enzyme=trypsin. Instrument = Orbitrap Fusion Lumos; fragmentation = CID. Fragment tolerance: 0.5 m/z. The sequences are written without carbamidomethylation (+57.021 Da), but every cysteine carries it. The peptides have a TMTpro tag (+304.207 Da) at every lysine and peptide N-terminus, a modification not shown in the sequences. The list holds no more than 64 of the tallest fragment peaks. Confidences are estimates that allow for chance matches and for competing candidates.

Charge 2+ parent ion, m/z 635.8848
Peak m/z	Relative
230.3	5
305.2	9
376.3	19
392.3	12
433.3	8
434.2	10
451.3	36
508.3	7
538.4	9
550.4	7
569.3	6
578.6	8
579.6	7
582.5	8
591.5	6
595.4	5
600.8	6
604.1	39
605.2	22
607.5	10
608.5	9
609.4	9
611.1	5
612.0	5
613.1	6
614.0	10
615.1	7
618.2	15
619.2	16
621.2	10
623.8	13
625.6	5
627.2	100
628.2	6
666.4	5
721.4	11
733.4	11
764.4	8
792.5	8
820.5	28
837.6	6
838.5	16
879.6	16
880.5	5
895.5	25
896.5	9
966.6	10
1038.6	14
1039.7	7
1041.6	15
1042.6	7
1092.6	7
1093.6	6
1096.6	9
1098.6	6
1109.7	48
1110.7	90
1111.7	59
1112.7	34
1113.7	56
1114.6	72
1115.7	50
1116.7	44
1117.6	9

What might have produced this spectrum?
#1 SSANGVK (highly likely, 95%)

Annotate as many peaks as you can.
| m/z | ion |
|---|---|
| 627.2 | parent-H2O(2+) |
| 451.3 | y1 or a2 |
| 820.5 | b6 |
| 879.6 | y6 |
| 392.3 | b1 |
| 721.4 | b5 or y4 |
| 434.2 | y1-NH3 |
| 607.5 | y3 |
| 433.3 | y1-H2O |
| 880.5 | y6 isotope |